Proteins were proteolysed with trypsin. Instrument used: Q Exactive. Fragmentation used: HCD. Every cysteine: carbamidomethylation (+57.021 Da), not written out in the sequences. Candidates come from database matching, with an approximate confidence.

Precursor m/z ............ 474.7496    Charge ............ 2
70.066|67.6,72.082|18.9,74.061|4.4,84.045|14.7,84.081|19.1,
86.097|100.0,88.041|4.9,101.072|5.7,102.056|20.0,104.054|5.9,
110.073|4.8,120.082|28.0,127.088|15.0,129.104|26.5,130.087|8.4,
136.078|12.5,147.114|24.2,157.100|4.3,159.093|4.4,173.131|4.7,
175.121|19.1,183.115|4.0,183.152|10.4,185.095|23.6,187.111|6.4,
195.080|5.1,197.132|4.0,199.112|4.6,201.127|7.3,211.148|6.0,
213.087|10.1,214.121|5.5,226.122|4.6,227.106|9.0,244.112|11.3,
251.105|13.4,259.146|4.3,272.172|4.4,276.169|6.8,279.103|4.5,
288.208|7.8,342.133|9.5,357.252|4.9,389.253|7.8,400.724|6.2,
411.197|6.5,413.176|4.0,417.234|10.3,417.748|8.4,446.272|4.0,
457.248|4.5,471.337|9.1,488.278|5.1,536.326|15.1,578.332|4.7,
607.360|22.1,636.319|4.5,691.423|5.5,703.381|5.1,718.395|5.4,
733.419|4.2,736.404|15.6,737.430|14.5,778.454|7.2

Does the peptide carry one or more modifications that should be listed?
No, none.

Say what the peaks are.
70.07 Imm-P; 74.06 Imm-T; 84.05 Imm-E-H2O; 86.10 Imm-L/I; 88.04 a1; 102.06 Imm-E; 120.08 Imm-F; 175.12 y1; 185.10 a2; 195.08 b2-H2O; 213.09 b2; 227.11 int PE; 259.15 y2-NH3; 276.17 y2; 342.13 b3; 389.25 y3; 413.18 b4; 417.23 y7 2+; 536.33 y4; 607.36 y5; 718.40 y6-H2O; 736.40 y6

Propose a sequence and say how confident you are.
DPEAFITR
Certainty: 0.99

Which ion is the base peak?
m/z: 86.097 | Ion: Imm-L/I | Description: the immonium ion of leucine or isoleucine

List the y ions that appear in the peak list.
y1, y2, y3, y4, y5, y6 and y7.

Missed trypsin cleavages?
No site was missed.

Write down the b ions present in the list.
b2, b3 and b4.